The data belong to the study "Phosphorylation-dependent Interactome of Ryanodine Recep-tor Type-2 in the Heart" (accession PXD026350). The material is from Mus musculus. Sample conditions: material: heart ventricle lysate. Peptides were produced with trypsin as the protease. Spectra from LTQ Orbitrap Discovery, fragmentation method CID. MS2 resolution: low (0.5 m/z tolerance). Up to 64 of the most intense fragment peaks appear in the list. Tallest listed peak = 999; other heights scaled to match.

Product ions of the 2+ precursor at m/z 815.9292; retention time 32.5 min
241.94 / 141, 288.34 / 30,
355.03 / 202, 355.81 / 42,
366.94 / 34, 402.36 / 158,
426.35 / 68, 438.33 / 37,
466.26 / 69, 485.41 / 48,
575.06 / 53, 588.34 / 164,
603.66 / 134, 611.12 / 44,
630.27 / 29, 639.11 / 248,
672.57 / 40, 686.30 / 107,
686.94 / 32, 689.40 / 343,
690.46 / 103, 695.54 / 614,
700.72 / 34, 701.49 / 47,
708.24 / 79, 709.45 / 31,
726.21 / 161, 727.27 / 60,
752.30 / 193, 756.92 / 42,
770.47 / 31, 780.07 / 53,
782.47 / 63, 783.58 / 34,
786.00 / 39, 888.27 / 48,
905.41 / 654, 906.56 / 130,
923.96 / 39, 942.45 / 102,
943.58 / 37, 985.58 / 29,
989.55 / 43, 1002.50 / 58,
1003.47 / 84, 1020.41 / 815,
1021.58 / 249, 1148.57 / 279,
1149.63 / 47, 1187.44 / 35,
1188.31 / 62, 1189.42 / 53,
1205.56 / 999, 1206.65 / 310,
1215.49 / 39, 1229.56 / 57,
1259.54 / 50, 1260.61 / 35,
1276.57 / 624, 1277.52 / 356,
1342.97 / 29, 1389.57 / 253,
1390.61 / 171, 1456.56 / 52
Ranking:
#1 [+57.0215]-ALLAGKDSETGENIR: favoured, 70%
#2 other: outside chance, 30%
Measured neutral mass: 1629.844 Da
What each peak is: 288.34 [y2], 402.36 [y3], 588.34 [y5], 689.40 [y6], 905.41 [y8], 1020.41 [y9], 1148.57 [y10], 1205.56 [y11], 603.66 [y11²⁺], 1276.57 [y12], 639.11 [y12²⁺], 1389.57 [y13], 695.54 [y13²⁺], 752.30 [y14²⁺], 241.94 [b2], 355.03 [b3], 426.35 [b4], 726.21 [b7], 942.45 [b9], 1229.56 [b12], 1456.56 [b14], 888.27 [y8-NH3], 1002.50 [y9-H2O], 1003.47 [y9-NH3], 1187.44 [y11-H2O], 1259.54 [y12-NH3], 686.30 [y13-H2O²⁺], 708.24 [b7-H2O], 690.46 [y6+i], 727.27 [b7+i], 906.56 [y8+i], 943.58 [b9+i], 1021.58 [y9+i], 1149.63 [y10+i], 1206.65 [y11+i], 1260.61 [y12-NH3+i], 1277.52 [y12+i], 1390.61 [y13+i]